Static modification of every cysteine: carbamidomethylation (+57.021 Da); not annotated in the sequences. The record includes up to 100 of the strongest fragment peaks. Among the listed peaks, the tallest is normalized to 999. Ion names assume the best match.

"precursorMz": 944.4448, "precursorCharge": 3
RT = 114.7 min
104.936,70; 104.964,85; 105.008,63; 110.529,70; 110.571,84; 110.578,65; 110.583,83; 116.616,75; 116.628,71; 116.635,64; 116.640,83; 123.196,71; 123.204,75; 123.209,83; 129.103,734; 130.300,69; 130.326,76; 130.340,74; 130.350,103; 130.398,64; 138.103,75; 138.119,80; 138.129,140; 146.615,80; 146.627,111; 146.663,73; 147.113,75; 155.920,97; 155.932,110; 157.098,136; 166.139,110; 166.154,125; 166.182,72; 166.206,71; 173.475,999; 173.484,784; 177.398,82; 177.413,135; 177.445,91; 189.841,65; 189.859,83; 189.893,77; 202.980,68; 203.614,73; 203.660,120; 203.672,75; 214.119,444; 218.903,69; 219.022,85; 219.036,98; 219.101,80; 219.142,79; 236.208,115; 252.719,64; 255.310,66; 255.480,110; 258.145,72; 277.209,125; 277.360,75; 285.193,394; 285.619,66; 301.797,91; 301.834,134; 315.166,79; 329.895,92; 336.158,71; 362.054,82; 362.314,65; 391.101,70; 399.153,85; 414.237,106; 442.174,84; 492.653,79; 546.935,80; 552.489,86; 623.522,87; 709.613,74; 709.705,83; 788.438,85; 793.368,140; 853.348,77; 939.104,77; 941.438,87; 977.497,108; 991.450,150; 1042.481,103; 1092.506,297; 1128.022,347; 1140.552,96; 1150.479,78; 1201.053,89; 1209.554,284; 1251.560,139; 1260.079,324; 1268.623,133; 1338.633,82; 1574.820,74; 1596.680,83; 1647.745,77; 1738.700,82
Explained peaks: 129.103 (a2), 214.119 (b3), 1128.022 (y21 2+), 1260.079 (y23 2+), 1092.506 (y20 2+), 1209.554 (y22 2+), 991.450 (y18 2+), 793.368 (y6), 1251.560 (y23-NH3 2+), 157.098 (b2), 1268.623 (y11), 977.497 (y8), 414.237 (b5), 1140.552 (y9), 1201.053 (y22-NH3 2+), 147.113 (y1), 258.145 (int(GVT)), 336.158 (int(TYA))
Best match: GVGVTYATTTMGADHTAGYAICQNMLK
Probability correct: 90%
Calculated monoisotopic mass: 2830.3088 Da
Precursor mass error: +1.3 ppm
Explained intensity: 30%
Precursor neutral mass: 2830.313 Da

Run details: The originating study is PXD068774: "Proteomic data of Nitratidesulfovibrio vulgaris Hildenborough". Sample origin: Nitratidesulfovibrio vulgaris str. Hildenborough. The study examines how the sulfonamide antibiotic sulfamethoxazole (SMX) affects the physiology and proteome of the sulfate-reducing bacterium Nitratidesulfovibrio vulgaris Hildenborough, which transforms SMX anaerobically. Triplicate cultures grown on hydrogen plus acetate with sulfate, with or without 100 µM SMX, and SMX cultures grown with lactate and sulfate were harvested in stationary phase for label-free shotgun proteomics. Experimental condition: strain: Hildenborough DSM 644; material: whole cell pellet; treatment: no sulfamethoxazole; dose: 0 µM; medium: hydrogen, acetate, sulfate; time: day 31, late stationary phase; extract: tryptic digest of crude extract. Digestion protease: trypsin. Instrument: Orbitrap Fusion, HCD.